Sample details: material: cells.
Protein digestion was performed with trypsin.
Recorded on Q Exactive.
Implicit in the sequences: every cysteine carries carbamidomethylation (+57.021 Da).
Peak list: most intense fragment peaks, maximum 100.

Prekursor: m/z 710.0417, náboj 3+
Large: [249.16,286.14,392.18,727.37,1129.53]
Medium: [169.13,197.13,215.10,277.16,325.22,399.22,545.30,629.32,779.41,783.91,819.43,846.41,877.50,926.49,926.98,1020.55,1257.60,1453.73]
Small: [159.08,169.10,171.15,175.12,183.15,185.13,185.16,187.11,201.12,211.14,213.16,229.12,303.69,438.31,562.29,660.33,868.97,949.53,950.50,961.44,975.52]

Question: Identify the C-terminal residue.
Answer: Arginine, R.

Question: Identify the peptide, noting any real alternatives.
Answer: YLDVALPVKPADWDGELAR
Estimated probability: 0.99
Alternative assignments: none in contention

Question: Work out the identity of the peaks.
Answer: 175.12 = y1+, 545.30 = y5+, 660.33 = y6+, 846.41 = y7+, 961.44 = y8+, 1129.53 = y10+, 1257.60 = y11+, 629.32 = y11++, 1453.73 = y13+, 727.37 = y13++, 783.91 = y14++, 819.43 = y15++, 868.97 = y16++, 926.49 = y17++, 277.16 = b2+, 392.18 = b3+, 562.29 = b5+, 249.16 = a2+, 169.10 = PA internal, 169.13 = PV-CO internal, 183.15 = LP-CO internal, 185.13 = AL internal, 187.11 = DV-CO internal, 197.13 = PV internal, 201.12 = LD-CO internal, 211.14 = LP internal, 215.10 = DV internal, 229.12 = LD internal, 286.14 = DVA internal, 325.22 = PVK internal, 399.22 = LDVA internal, 438.31 = LPVK internal